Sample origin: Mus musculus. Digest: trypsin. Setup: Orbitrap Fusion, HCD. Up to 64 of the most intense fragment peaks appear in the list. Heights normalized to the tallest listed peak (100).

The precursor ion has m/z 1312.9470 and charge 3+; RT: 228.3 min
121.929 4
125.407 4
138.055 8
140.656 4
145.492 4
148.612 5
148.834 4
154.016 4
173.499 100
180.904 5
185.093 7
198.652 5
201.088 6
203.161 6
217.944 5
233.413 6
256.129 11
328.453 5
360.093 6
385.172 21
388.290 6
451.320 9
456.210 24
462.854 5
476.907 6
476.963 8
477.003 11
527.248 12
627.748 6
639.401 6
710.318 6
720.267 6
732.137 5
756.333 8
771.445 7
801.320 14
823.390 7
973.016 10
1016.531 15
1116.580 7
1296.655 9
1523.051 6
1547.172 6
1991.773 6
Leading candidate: [Acetyl]-AAAEAANC[Carbamidomethyl]IMEVSC[Carbamidomethyl]GQAESSEK[TMTpro]PNAEDMTSK[TMTpro] (confidence 90%)
Mods: acetylation on the N-terminus, carbamidomethylation on C8, carbamidomethylation on C14, a TMTpro tag on K22 and a TMTpro tag on K31 | Molecular formula: C147[13C]14H264N40[15N]4O61S4 | Monoisotopic mass: 3935.8143 Da | Intensity explained: 34% | Backbone bonds with an ion: 12 of 30 | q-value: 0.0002 | Precursor neutral mass: 3935.819 Da | Order not fixed by the main ion series: A1-A2, N7-C8, I9-Q16, A17-E18, S20-K22, P23-M28, T29-S30
Matched peaks:
- 451.32: y1
- 639.40: y3
- 1296.66: y9
- 973.02: y12 2+
- 1016.53: y13 2+
- 1116.58: y15 2+
- 185.09: b2
- 256.13: b3
- 385.17: b4
- 456.21: b5
- 527.25: b6
- 801.32: b8